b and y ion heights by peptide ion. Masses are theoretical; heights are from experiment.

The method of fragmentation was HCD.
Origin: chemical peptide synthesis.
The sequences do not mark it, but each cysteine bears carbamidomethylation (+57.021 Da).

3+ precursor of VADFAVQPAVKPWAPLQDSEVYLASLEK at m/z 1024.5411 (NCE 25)
147.11	2	y1
171.11	5	b2
276.16	1	y2
286.14	15	b3
389.24	2	y3
433.21	13	b4
476.27	11	y4
504.25	48	b5
547.31	7	y5
603.31	30	b6
660.39	3	y6
691.35	3	y12++
731.37	31	b7
740.90	4	b14++
789.43	3	b15++
796.41	39	y14++
823.46	9	y7
828.43	2	b8
831.93	8	y15++
899.46	3	b9
910.00	1	b17++
922.52	7	y8
973.50	9	y17++
998.53	8	b10
1037.55	12	y18++
1051.57	4	y9
1087.08	3	y19++
1122.60	3	y20++
1126.63	1	b11
1138.60	7	y10
1171.13	100	y21++
1206.62	2	b22++
1235.15	18	y22++
1253.63	10	y11
1284.69	23	y23++
1320.21	10	y24++
1381.68	8	y12
1393.74	3	y25++
1409.76	2	b13
1451.26	4	y26++
1480.79	11	b14
1591.82	17	y14

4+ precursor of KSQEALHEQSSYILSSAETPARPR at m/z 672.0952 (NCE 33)
175.12	11	y1
216.13	6	b2
272.17	10	y2
298.68	9	y5++
344.19	3	b3
349.21	34	y6++
380.19	4	b10+++
397.71	35	b7++
413.73	3	y7++
449.25	7	y8++
462.23	33	b8++
473.24	3	b4
492.76	18	y9++
526.26	30	b9++
536.28	60	y10++
544.27	3	b5
569.78	13	b10++
592.82	100	y11++
596.36	16	y5
613.29	15	b11++
649.36	61	y12++
657.36	33	b6
677.01	40	y18+++
694.83	20	b12++
697.41	10	y6
714.70	4	y19+++
730.90	40	y13++
738.38	11	y20+++
751.37	23	b13++
774.41	50	y14++
781.40	13	y21+++
794.42	17	b7
805.40	7	b22+++
807.91	10	b14++
817.93	82	y15++
824.08	9	y22+++
826.45	6	y7
851.43	5	b15++
853.09	89	y23+++
881.96	62	y16++
923.46	14	b8
946.48	54	y17++
984.52	5	y9
1015.01	23	y18++
1071.55	11	y19++
1071.55	11	y10
1107.07	4	y20++

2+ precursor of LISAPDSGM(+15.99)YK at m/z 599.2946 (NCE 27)
147.11	4	y1
227.18	43	b2
314.21	12	b3
385.24	3	b4
407.18	22	y7++
442.69	4	y8++
486.21	1	y9++
514.23	2	y4
542.75	3	y10++
601.27	8	y5
716.29	2	y6
813.34	63	y7
884.38	11	y8
971.41	100	y9
1084.50	3	y10

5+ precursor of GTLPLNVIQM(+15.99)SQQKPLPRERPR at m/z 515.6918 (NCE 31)
159.08	25	b2
175.12	17	y1
272.16	6	b3
369.21	7	b4
497.95	17	y12+++
510.81	40	y8++
546.97	44	y13+++
557.32	7	y4
574.85	12	y9++
589.65	85	y14+++
596.34	17	b6
627.35	100	y15+++
638.88	19	y10++
660.37	30	y16+++
698.38	81	y17+++
702.91	13	y11++
716.39	13	b19+++
736.08	21	y18+++
746.43	29	y12++
819.95	21	y13++
883.98	14	y14++
940.52	9	y15++

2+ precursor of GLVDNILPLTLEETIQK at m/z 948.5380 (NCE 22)
147.11	2	y1
171.11	4	b2
270.18	4	b3
275.17	4	y2
385.21	4	b4
388.26	2	y3
489.30	3	y4
499.25	6	b5
586.33	1	y10++
612.34	36	b6
618.35	3	y5
642.87	2	y11++
699.42	1	y12++
725.42	31	b7
747.39	5	y6
756.44	1	y13++
813.95	1	y14++
822.47	1	b8
860.47	4	y7
863.49	1	y15++
935.56	2	b9
961.52	6	y8
1036.60	2	b10
1074.60	2	y9
1149.69	1	b11
1171.66	100	y10
1278.73	1	b12
1284.74	44	y11
1397.82	4	y12
1407.77	1	b13
1508.82	1	b14
1511.87	2	y13
1621.90	1	b15
1626.89	3	y14
1749.96	1	b16

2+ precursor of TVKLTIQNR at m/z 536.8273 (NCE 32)
175.12	6	y1
201.12	11	b2
289.16	3	y2
329.22	4	b3
417.22	10	y3
436.77	75	y7++
442.30	17	b4
486.30	5	y8++
530.30	18	y4
543.35	2	b5
631.35	93	y5
656.43	1	b6
744.44	100	y6
872.53	60	y7

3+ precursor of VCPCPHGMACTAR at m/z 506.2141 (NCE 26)
175.12	1	y1
260.11	18	b2
376.15	1	b6++
452.20	4	y8++
500.73	15	y9++
507.23	1	y4
578.27	1	y5
580.74	5	y10++
629.27	100	y11++
709.28	7	y12++
766.33	5	y7
903.39	1	y8
1000.45	15	y9

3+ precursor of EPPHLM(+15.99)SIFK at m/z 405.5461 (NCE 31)
147.11	67	y1
294.18	92	y2
407.27	9	y3
446.24	100	y7++
494.30	33	y4
494.77	80	y8++
543.29	2	y9++
641.33	20	y5
754.42	61	y6
891.48	16	y7

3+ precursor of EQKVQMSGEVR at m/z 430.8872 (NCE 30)
175.12	14	y1
230.63	1	y4++
274.15	4	y5++
274.19	40	y2
403.23	10	y3
460.25	61	y4
517.28	8	y9++
547.28	100	y5
613.33	2	b5
678.32	31	y6
806.38	6	y7
905.45	3	y8

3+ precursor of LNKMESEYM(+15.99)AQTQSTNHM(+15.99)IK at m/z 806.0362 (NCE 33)
147.11	32	y1
228.13	19	b2
407.23	20	y3
487.27	21	b4
538.26	20	y9++
544.29	23	y4
637.81	18	y11++
658.33	22	y5
759.38	21	y6
832.39	27	b7
846.41	93	y7
965.42	19	y16++
974.47	30	y8
995.45	22	b8
1075.52	100	y9
1203.58	48	y10

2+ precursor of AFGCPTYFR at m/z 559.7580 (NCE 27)
175.12	3	y1
219.11	24	b2
276.13	8	b3
322.19	3	y2
342.18	9	y5++
422.19	11	y6++
436.16	8	b4
485.25	3	y3
524.24	5	y8++
586.30	3	y4
683.35	100	y5
843.38	12	y6
900.40	79	y7

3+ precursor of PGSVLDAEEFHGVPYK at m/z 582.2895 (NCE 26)
147.11	42	y1
155.08	45	b2
242.11	40	b3
310.18	11	y2
341.18	34	b4
350.69	20	y6++
407.23	100	y3
424.23	39	y7++
454.27	17	b5
488.75	12	y8++
506.30	6	y4
553.27	8	y9++
563.32	44	y5
569.29	31	b6
588.79	55	y10++
591.77	23	b11++
620.29	28	b12++
640.33	7	b7
646.30	45	y11++
669.82	46	b13++
700.38	27	y6
702.84	94	y12++
718.35	5	b14++
752.38	28	y13++
769.37	12	b8
795.89	51	y14++
799.88	19	b15++
824.40	97	y15++
847.45	14	y7
898.42	14	b9
976.49	10	y8
1045.48	5	b10
1105.53	8	y9
1176.57	4	y10
1291.60	9	y11
1338.63	4	b13
1404.68	5	y12

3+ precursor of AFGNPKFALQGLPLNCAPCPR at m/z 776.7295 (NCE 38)
175.12	15	y1
219.11	19	b2
272.17	14	y2
276.13	9	b3
390.18	10	b4
432.20	3	y3
487.23	5	b5
529.26	48	y4
542.75	5	y9++
566.30	3	b11++
600.29	25	y5
615.32	5	b6
760.32	25	y6
762.39	6	b7
833.43	14	b8
874.37	47	y7
946.51	7	b9
987.45	23	y8
1084.50	100	y9
1131.59	6	b11
1197.59	2	y10
1244.68	2	b12
1254.61	6	y11